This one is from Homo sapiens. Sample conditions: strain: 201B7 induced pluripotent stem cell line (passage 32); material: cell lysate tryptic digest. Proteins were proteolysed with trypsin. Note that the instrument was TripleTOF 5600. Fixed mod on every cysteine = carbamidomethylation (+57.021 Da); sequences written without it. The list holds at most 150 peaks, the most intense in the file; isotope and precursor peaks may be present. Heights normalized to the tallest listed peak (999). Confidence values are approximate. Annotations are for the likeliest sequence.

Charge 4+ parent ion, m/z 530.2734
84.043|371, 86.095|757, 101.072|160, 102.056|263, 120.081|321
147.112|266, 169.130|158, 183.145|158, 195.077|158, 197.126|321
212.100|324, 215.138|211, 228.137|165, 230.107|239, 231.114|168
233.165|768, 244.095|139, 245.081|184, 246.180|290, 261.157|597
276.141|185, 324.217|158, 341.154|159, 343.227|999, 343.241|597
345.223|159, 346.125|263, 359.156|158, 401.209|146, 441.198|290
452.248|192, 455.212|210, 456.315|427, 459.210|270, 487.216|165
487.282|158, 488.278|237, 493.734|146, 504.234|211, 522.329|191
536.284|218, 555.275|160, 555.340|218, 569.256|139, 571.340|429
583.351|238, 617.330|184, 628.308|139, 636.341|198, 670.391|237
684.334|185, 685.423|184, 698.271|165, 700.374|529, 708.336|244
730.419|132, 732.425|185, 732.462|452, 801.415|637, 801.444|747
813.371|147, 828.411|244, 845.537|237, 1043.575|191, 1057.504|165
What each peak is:
immonium E-18 84.043
immonium L/I 86.095
immonium Q 101.072
immonium E 102.056
immonium F 120.081
y1 147.112
a2 233.165
y2 246.180
b2 261.157
y3 343.241
internal-TED 346.125
internal-ETQ 359.156
internal-EDIP 455.212
y4 456.315
b4 488.278
y5 571.340
b5 617.330
y11-17^2+ 628.308
y6 700.374
y7 801.444
b7-18 828.411
y9 1043.575
b9-18 1057.504
Leading candidate: LFLNETQTQEITEDIPVK
Certainty: confident, 99%
PTMs: none; Elemental formula: C94H152N22O33; Theoretical neutral mass: 2117.0892 Da; Mass error: -11.7 ppm; Residues the ladder does not order: L1-F2, L3-N4, T6-Q9, E10-I11